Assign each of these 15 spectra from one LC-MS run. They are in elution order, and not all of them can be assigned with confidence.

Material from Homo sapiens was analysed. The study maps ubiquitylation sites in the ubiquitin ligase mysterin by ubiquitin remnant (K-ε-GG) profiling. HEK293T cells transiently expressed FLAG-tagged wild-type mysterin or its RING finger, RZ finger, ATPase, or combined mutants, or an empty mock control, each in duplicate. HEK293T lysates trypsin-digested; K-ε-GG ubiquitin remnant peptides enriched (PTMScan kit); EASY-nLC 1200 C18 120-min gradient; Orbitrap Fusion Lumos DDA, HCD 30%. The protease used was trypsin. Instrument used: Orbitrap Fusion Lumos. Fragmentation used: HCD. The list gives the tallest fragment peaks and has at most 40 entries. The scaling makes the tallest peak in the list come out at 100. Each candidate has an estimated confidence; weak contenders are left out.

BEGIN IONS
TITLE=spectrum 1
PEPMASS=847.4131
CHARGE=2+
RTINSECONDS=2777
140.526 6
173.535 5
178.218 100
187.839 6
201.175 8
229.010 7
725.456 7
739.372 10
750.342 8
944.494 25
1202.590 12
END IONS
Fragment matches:
944.49: y7
1202.59: y9
739.37: y11 2+
750.34: b6
Candidate sequences:
  TDFKEEPEPGFK(+114.04)R (confidence 0.90)
Modifications: a diglycine remnant of ubiquitin on K12
Error: +0.5 ppm
Neutral mass: 1692.812 Da

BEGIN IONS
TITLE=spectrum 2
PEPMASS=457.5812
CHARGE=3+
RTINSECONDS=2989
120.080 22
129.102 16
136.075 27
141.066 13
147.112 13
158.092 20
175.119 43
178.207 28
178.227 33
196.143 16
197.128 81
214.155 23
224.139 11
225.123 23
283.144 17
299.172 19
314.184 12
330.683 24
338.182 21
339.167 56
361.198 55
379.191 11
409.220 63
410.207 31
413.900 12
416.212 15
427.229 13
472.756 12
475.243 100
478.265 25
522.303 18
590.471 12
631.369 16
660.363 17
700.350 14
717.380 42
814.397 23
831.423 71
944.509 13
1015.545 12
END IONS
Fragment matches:
175.12: y1
361.20: y2
475.24: y3
717.38: y4
831.42: y5
416.21: y5 2+
944.51: y6
472.76: y6 2+
1015.55: y7
427.23: b4
158.09: y1-NH3
700.35: y4-NH3
814.40: y5-NH3
224.14: b2-H2O
225.12: b2-NH3
338.18: b3-H2O
339.17: b3-NH3
409.22: b4-H2O
410.21: b4-NH3
522.30: b5-H2O
214.16: a2
299.17: LNA internal
Candidate sequences:
  QLNALNK(+114.04)NWR (confidence 0.99)
Modifications: a diglycine remnant of ubiquitin on K7
Error: +0.2 ppm
Neutral mass: 1369.722 Da

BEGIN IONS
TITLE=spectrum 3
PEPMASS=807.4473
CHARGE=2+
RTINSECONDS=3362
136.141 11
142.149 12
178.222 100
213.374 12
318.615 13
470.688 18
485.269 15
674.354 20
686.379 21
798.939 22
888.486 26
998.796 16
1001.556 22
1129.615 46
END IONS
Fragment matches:
1001.56: y9
1129.62: y11
686.38: y12 2+
485.27: b3
Candidate sequences:
  IEK(+114.04)GALTLSSPEVR (confidence 0.90)
Modifications: a diglycine remnant of ubiquitin on K3
Error: +1.0 ppm
Neutral mass: 1612.880 Da

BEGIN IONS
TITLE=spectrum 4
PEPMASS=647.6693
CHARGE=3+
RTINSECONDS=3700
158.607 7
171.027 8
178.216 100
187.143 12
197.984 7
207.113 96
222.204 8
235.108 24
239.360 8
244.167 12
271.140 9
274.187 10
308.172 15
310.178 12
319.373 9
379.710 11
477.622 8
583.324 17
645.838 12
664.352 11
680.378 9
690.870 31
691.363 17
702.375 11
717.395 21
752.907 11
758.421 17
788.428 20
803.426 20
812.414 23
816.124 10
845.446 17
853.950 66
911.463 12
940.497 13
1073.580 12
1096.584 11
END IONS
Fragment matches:
310.18: y2
911.46: y8
645.84: y10 2+
702.38: y11 2+
752.91: y12 2+
803.43: y13 2+
853.95: y14 2+
235.11: b2
845.45: y14-NH3 2+
207.11: a2
Candidate sequences:
  SFTTTIHK(+114.04)VNSMVAYK (confidence 0.90)
Modifications: a diglycine remnant of ubiquitin on K8
Error: +1.8 ppm
Neutral mass: 1939.986 Da

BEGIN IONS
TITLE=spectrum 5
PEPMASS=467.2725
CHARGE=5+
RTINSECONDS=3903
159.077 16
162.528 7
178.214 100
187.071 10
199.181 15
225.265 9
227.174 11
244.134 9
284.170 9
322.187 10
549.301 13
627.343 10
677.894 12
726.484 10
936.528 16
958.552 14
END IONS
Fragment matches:
284.17: y2
936.53: y9
227.17: b2
199.18: a2
Candidate sequences:
  ILSTIDRELLK(+114.04)PNASVALHK (confidence 0.60)
Neutral mass: 2331.326 Da

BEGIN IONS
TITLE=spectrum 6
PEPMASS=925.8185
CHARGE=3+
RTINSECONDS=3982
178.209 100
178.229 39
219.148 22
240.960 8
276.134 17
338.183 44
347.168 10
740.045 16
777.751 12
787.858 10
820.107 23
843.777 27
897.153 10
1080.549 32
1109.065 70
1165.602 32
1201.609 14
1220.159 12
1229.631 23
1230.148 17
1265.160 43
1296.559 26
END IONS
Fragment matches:
338.18: y2
1080.55: y18 2+
1109.07: y19 2+
1165.60: y20 2+
1229.63: y22 2+
1265.16: y23 2+
219.15: a2
Candidate sequences:
  FVAGALGPTNK(+114.04)TLSVSPSVERPDYR (confidence 0.90)
Modifications: a diglycine remnant of ubiquitin on K11
Error: -0.5 ppm
Neutral mass: 2774.434 Da

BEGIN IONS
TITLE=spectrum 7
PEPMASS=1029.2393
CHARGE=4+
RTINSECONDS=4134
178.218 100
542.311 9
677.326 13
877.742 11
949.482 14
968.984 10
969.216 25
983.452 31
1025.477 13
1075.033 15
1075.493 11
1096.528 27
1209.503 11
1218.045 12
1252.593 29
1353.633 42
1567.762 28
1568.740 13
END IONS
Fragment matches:
1252.59: y10
1353.63: y11
677.33: y11 2+
1567.76: y13
1075.03: y18 2+
949.48: b8
1096.53: b9
983.45: b17 2+
Candidate sequences:
  LEHDVNIQFPDKDDGNQPQDQITITGYEK(+114.04)NTEAAR (confidence 0.60)
Neutral mass: 4112.928 Da

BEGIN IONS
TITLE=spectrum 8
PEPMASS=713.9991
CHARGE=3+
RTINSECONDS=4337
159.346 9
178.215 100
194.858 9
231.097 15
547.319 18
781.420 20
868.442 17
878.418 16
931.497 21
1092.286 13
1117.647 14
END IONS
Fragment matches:
547.32: y4
781.42: y6
868.44: y7
231.10: b2
Candidate sequences:
  TELFC(+57.02)SINC(+57.02)FSAYSK(+114.04)AK (confidence 0.85)
Modifications: carbamidomethylation on C5, carbamidomethylation on C9 and a diglycine remnant of ubiquitin on K15
Error: -0.5 ppm
Neutral mass: 2138.975 Da

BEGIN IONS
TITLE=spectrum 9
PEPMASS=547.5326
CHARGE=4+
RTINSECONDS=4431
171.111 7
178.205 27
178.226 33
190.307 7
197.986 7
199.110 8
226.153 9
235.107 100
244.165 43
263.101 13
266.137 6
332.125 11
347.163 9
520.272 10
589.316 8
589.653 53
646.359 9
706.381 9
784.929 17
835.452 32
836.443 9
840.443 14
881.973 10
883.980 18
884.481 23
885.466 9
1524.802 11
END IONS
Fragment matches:
244.17: y2
784.93: y12 2+
835.45: y13 2+
883.98: y14 2+
589.65: y14 3+
263.10: b2
226.15: y2-H2O
332.13: b3-H2O
235.11: a2
199.11: PT internal
884.48: y14 2+ iso1
Candidate sequences:
  DFSAPTLEDHFNK(+114.04)TILPK (confidence 0.90)
Modifications: a diglycine remnant of ubiquitin on K13
Error: +0.2 ppm
Neutral mass: 2186.101 Da

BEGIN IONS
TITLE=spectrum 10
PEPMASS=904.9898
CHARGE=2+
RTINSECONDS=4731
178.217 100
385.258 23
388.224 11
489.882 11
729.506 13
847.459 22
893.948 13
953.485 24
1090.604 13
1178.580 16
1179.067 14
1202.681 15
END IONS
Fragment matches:
385.26: y3
847.46: y7
1202.68: y9
Candidate sequences:
  LAVYC(+57.02)LK(+114.04)DAYLPLR (confidence 0.60)
Neutral mass: 1807.965 Da

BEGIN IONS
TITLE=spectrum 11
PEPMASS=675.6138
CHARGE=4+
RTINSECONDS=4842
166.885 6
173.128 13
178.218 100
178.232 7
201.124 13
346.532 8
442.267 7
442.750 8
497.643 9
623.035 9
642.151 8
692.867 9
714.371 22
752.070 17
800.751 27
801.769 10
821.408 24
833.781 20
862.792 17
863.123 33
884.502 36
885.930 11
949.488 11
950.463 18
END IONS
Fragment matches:
884.50: y7
442.75: y7 2+
821.41: y13 2+
949.49: y15 2+
800.75: y18 3+
833.78: y19 3+
862.79: y20 3+
201.12: b2
173.13: a2
863.12: y20 3+ iso1
Candidate sequences:
  LSVFLK(+114.04)KQEESQFHPLEWLAR (confidence 0.65)
  LSVFLKK(+114.04)QEESQFHPLEWLAR (confidence 0.25)
The peaks do not settle the modification site.
Neutral mass: 2698.426 Da

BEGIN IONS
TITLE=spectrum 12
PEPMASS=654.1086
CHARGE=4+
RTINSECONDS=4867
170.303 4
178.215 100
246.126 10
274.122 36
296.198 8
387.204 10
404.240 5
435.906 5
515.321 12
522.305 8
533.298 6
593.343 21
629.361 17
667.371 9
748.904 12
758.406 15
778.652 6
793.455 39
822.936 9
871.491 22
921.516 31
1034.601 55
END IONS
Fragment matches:
515.32: y5
629.36: y6
758.41: y7
871.49: y8
667.37: b11 2+
748.90: b12 2+
Candidate sequences:
  K(+114.04)LYGKSPLFGQYFVLENPGTIK (confidence 0.45)
  KLYGK(+114.04)SPLFGQYFVLENPGTIK (confidence 0.45)
The peaks do not settle the modification site.
Neutral mass: 2612.405 Da

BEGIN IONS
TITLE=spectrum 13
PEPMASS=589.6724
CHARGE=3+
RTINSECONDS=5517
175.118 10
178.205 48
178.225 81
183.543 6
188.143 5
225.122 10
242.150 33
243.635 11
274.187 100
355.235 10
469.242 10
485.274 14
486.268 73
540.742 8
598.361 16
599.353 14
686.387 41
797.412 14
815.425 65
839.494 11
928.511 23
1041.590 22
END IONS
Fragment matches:
175.12: y1
274.19: y2
486.27: y4
243.64: y4 2+
599.35: y5
686.39: y6
815.43: y7
928.51: y8
1041.59: y9
242.15: b2
355.24: b3
839.49: b6
469.24: y4-NH3
797.41: y7-H2O
225.12: b2-NH3
485.27: LEK(+114.04) internal
Candidate sequences:
  LQLEK(+114.04)LLESLPDVR (confidence 0.99)
Modifications: a diglycine remnant of ubiquitin on K5
Error: +0.9 ppm
Neutral mass: 1765.995 Da

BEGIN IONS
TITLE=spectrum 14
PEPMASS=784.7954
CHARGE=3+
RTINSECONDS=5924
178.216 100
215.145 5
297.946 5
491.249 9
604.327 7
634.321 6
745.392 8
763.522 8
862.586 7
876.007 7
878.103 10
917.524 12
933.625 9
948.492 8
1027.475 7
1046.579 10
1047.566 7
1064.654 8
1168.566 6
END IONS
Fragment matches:
491.25: y4
604.33: y5
917.52: y8
1046.58: y9
763.52: b7
862.59: b8
933.63: b9
1064.65: b10
Candidate sequences:
  LRPLGLLVAMK(+114.04)ESLLLSEQK (confidence 0.90)
Modifications: a diglycine remnant of ubiquitin on K11
Error: +1.4 ppm
Neutral mass: 2351.364 Da

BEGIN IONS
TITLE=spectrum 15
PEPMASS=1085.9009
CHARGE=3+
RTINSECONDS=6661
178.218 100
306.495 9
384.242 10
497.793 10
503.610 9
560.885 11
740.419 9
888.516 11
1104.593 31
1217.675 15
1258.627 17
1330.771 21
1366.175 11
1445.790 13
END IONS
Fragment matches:
888.52: y7
1104.59: y9
1217.68: y10
1330.77: y11
1445.79: y12
740.42: b7
Candidate sequences:
  LLGELDVGDSEENVQVLDLLSELK(+114.04)DVTAK (confidence 0.60)
Neutral mass: 3254.681 Da